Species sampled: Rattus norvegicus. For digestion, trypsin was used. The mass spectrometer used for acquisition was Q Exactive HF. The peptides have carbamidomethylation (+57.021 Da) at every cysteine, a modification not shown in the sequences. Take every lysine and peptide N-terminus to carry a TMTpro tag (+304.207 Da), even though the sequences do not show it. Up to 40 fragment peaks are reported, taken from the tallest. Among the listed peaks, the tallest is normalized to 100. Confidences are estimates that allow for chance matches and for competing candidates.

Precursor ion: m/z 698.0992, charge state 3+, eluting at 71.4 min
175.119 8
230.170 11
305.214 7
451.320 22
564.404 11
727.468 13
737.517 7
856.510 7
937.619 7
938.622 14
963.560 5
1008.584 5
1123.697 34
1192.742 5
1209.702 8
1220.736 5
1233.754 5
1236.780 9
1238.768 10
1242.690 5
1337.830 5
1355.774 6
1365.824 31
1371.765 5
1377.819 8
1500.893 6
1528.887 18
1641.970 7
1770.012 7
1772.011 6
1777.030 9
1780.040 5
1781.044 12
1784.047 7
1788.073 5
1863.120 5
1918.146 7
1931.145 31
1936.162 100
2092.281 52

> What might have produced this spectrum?
KLGTDLEYLK, high, 99%

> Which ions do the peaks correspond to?
305.214 tag ion, 451.320 y1, 564.404 y2, 727.468 y3, 737.517 b1, 856.510 y4, 1123.697 b5, 1236.780 b6, 1242.690 y8, 1337.830 a7, 1355.774 y9, 1365.824 b7, 1500.893 a8, 1528.887 b8, 1641.970 b9, 2092.281 prec

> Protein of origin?
UDP-N-acetylglucosamine--peptide N-acetylglucosaminyltransferase 110 kDa subunit (Ogt, P56558), residues 972 to 981.

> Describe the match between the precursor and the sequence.
Calc. m/z 698.0993, error -0.2 ppm.

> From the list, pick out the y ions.
y1, y2, y3, y4, y8 and y9.